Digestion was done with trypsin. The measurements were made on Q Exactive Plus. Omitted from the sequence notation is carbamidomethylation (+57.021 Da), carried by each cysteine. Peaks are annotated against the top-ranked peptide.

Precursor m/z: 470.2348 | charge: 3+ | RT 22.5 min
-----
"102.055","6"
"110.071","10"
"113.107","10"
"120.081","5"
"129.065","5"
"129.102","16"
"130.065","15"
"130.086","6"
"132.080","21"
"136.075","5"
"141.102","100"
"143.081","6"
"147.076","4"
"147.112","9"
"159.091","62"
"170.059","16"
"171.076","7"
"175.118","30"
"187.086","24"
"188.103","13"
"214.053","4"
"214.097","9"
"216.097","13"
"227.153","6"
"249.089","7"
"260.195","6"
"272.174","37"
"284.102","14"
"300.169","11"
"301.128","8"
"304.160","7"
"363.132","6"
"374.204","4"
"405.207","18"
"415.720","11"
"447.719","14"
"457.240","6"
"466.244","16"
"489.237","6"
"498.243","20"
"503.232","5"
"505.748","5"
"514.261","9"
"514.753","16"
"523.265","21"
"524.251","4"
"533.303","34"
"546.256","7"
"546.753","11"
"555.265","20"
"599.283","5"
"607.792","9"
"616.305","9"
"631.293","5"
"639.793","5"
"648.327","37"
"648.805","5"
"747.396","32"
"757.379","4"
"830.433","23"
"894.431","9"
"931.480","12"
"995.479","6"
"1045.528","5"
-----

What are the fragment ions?
175.118,y1 +R
304.160,y2 +E
405.207,y3 +T
533.303,y4 +K
648.327,y5 +D
747.396,y6 +V
374.204,y6 2+
894.431,y7 +M(ox)
447.719,y7 2+
995.479,y8 +T
498.243,y8 2+
555.265,y9 2+ +N
300.169,b2 +LW
830.433,y7-CH4SO
415.720,y7-CH4SO 2+
931.480,y8-CH4SO
466.244,y8-CH4SO 2+
489.237,y8-H2O 2+
1045.528,y9-CH4SO
523.265,y9-CH4SO 2+
546.256,y9-H2O 2+
546.753,y9-NH3 2+
639.793,y10-NH3 2+
272.174,a2
188.103,internal NT-CO
216.097,internal NT
249.089,internal TM(ox)
301.128,internal WN
363.132,internal NTM(ox)
102.055,Imm-E
159.091,Imm-W

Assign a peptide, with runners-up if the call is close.
LWNTM(ox)VDKTER
Confidence in the match: high

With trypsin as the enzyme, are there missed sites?
1 left uncut: after K8.

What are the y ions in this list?
y1, y2, y3, y4, y5, y6, y7, y8 and y9.

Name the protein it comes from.
Protein fucoxanthin chl a/c protein (Lhcr11, B7GAS4), residues 41 to 51.

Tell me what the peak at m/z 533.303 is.
Peak m/z 533.303 -> y4: the last 4 residues (KTER), charge 1+.